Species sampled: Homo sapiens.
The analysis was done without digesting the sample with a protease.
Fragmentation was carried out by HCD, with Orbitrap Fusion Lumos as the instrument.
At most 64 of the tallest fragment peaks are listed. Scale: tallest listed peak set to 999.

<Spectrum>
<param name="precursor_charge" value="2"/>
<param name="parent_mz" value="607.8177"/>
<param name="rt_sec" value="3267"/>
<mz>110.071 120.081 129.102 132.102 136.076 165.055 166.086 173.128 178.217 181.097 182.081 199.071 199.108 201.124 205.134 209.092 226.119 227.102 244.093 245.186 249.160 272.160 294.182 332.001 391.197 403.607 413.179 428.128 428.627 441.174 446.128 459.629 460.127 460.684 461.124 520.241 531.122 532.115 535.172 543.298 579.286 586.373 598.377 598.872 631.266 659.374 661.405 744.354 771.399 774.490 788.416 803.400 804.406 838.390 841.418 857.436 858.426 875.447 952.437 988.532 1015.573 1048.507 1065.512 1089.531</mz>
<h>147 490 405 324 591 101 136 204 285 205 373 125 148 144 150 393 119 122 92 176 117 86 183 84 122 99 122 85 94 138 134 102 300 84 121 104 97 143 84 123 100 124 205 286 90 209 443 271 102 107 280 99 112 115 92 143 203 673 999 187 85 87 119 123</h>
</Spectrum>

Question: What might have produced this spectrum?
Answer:
- EPLSEDKGNLL	99%

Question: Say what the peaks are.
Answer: 132.102 y1; 245.186 y2; 659.374 y6; 788.416 y7; 875.447 y8; 988.532 y9; 543.298 y10++; 227.102 b2; 857.436 y8-H2O; 858.426 y8-NH3; 209.092 b2-H2O; 838.390 b8-H2O; 952.437 b9-H2O; 199.108 a2